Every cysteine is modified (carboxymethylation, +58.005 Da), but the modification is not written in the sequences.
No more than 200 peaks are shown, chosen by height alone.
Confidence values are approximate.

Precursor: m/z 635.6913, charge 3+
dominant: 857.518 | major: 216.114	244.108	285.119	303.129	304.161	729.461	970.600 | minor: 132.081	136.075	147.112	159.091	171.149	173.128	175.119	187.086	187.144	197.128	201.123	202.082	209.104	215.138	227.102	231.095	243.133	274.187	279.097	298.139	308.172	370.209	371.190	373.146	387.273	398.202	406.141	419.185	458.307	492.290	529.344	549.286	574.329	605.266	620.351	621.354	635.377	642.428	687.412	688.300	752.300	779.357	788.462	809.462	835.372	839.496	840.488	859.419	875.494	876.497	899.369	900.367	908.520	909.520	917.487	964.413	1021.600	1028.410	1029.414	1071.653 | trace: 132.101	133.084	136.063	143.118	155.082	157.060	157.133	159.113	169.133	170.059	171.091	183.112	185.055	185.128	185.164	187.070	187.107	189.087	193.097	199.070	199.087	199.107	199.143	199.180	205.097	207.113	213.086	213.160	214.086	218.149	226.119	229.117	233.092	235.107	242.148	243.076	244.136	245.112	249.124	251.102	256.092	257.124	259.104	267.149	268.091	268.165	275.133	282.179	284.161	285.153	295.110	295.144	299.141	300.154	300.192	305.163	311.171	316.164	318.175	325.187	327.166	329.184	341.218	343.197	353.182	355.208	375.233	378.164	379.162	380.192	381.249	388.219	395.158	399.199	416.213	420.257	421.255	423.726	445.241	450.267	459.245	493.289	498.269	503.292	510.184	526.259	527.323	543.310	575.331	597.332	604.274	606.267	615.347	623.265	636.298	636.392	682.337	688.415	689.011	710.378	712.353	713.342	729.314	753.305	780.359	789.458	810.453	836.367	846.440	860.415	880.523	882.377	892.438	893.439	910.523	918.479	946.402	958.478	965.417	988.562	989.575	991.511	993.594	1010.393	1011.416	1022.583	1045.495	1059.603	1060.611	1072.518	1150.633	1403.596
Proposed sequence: AHVLAQPEAISTIAQSLR
Confidence: 0.90
Modified residues: none
Bonds covered: 14 of 17
Source protein: Dishevelled associated activator of morphosis 2 (DAAM2, A0A2R8MNW4)
Position in protein: 241-258
Labelled peaks: 175.119 -> y1, 209.104 -> b2, 308.172 -> b3, 375.233 -> y3, 421.255 -> b4, 423.726 -> b8^2, 459.245 -> b9^2, 492.290 -> b5, 493.289 -> b5+i, 503.292 -> y4, 574.329 -> y5, 575.331 -> y5+i, 620.351 -> b6, 621.354 -> b6+i, 687.412 -> y6, 688.415 -> y6+i, 788.462 -> y7, 789.458 -> y7+i, 846.440 -> b8, 875.494 -> y8, 876.497 -> y8+i, 917.487 -> b9
Likely interfering peptide: VVTVFSVADGYSENNVFYGHHAK [z=4] - 147.112 -> y1, 199.143 -> b2, 218.149 -> y2, 300.192 -> b3, 355.208 -> y3, 549.286 -> y5, 712.353 -> y6, 859.419 -> y7

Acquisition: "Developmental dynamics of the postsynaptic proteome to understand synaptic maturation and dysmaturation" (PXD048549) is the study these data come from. Organisms in this study: Callithrix jacchus and Mus musculus. The study tracks how the protein composition of the postsynaptic density changes during brain development in mice (2 to 12 weeks) and common marmosets (0 to 24 months) using label-free proteomics of purified postsynaptic density fractions. This dataset holds a single marmoset brain run, so it supports no within-dataset comparison. The proteins underwent trypsin digestion. Spectra were acquired by HCD fragmentation; the instrument was Q Exactive HF-X.